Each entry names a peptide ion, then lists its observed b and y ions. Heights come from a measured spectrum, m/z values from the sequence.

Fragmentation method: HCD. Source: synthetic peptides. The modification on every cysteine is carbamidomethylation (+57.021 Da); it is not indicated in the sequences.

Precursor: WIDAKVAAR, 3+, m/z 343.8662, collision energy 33
175.1190 29 y1
208.6344 1 y4^2+
246.1561 13 y2
272.6819 10 y5^2+
300.1707 7 b2
308.2005 12 y6^2+
317.1932 74 y3
357.2027 1 b6^2+
365.7140 10 y7^2+
415.1976 1 b3
416.2616 100 y4
422.2560 3 y8^2+
486.2347 1 b4
544.3566 15 y5
615.3937 13 y6
713.3981 1 b6
730.4206 13 y7

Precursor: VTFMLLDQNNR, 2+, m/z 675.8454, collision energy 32
175.1190 11 y1
201.1234 28 b2
289.1619 6 y2
348.1918 23 b3
403.2048 8 y3
436.7329 4 y7^2+
479.2323 9 b4
531.2634 52 y4
575.7873 2 y9^2+
592.3163 4 b5
646.2903 78 y5
705.4004 1 b6
759.3744 100 y6
872.4584 76 y7
1003.4990 41 y8
1150.5674 30 y9
1251.6150 4 y10

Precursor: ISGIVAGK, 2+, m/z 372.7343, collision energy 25
147.1128 4 y1
201.1234 17 b2
204.1343 8 y2
244.1656 1 y5^2+
258.1448 5 b3
275.1714 17 y3
316.1923 1 y7^2+
371.2289 1 b4
374.2398 12 y4
487.3239 3 y5
544.3453 48 y6
631.3774 100 y7

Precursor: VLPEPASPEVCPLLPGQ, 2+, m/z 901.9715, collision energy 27
147.0764 11 y1
204.0979 10 y2
213.1598 1 b2
301.1506 100 y3
414.2347 5 y4
439.2551 1 b4
607.3450 1 b6
624.3715 3 y6
694.3770 4 b7
784.4022 2 y7
920.4724 2 b9
1019.5408 5 b10
1109.5659 2 y10
1179.5714 7 b11
1364.6879 1 y13
1389.7083 5 b13
1502.7924 21 b14

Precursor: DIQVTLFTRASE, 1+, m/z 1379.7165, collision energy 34
229.1183 11 b2
235.0925 6 y2
357.1768 50 b3
456.2453 20 b4
557.2930 28 b5
563.2784 11 y5
670.3770 8 b6
710.3468 8 y6
817.4454 13 b7
1074.5942 25 b9
1232.6633 10 b11
1264.6896 100 y11

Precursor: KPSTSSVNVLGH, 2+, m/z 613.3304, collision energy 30
156.0768 100 y1
213.0982 92 y2
226.1550 22 b2
313.1870 2 b3
326.1823 31 y3
401.2087 4 b8^2+
414.2347 2 b4
425.2507 6 y4
450.7429 3 b9^2+
501.2667 2 b5
539.2936 10 y5
549.2829 33 y11^2+
588.2988 3 b6
638.3621 4 y6
687.3672 6 b7
725.3940 6 y7
801.4101 14 b8
812.4261 9 y8
900.4785 23 b9
913.4738 9 y9
1000.5058 21 y10
1013.5626 32 b10
1070.5841 34 b11
1097.5586 29 y11

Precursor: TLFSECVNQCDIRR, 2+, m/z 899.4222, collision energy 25
175.1190 39 y1
215.1390 23 b2
362.2074 8 b3
444.3041 100 y3
481.2353 6 y7^2+
559.3311 10 y4
610.7848 87 y9^2+
718.8221 15 y11^2+
738.3127 8 b6
792.3563 39 y12^2+
812.3663 6 b13^2+
837.3811 6 b7
848.8983 6 y13^2+
961.4632 6 y7
1060.5316 5 y8
1079.4827 9 b9
1220.5623 5 y9
1354.5402 37 b11
1623.7253 27 b13

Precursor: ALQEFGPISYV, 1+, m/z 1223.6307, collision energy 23
313.1870 3 b3
368.1816 5 y3
442.2296 9 b4
578.3184 88 y5
589.2980 28 b5
635.3399 97 y6
646.3195 32 b6
743.3723 7 b7
782.4083 54 y7
856.4564 100 b8
911.4509 21 y8
943.4883 71 b9
1039.5095 22 y9
1106.5516 59 b10